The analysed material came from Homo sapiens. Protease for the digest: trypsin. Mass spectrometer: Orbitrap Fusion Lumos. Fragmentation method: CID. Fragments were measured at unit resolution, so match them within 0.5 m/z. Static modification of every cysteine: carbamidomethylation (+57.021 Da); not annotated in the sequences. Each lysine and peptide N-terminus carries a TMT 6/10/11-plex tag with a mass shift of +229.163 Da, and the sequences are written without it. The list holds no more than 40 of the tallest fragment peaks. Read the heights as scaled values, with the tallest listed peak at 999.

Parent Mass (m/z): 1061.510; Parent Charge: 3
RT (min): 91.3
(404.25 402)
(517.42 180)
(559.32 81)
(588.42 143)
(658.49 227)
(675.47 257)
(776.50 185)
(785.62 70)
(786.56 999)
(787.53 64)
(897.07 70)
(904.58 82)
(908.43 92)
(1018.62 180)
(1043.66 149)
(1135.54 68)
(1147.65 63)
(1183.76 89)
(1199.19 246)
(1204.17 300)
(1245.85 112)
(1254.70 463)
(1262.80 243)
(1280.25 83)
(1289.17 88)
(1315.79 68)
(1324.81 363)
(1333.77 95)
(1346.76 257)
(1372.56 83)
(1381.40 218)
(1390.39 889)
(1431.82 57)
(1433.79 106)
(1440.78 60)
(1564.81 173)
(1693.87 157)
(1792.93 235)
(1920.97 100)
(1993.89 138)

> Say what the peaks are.
ion	m/z
y3	404.25
y4	517.42
y5	588.42
y6	675.47
y7	776.50
y8	904.58
y9	1018.62
y10	1147.65
y11	1262.80
y21++	1199.19
b3	559.32
b4	658.49
b5	786.56
b9	1183.76
b10	1346.76
b11	1433.79
b12	1564.81
b13	1693.87
b14	1792.93
b14++	897.07
b15	1920.97
b19++	1204.17
b20++	1254.70
b22++	1333.77
b23++	1390.39
b24++	1440.78
b20-H2O++	1245.85
b21-H2O++	1289.17
b22-H2O++	1324.81
b23-H2O++	1381.40
b24-H2O++	1431.82
b5 isotope	787.53

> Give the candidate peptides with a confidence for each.
VTEVQPGDQYSMEVQDENQTSAITQR
Certainty: 99%

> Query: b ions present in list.
b3, b4, b5, b9, b10, b11, b12, b13, b14, b15, b19, b20, b22, b23 and b24.

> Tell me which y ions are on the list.
y3, y4, y5, y6, y7, y8, y9, y10, y11 and y21.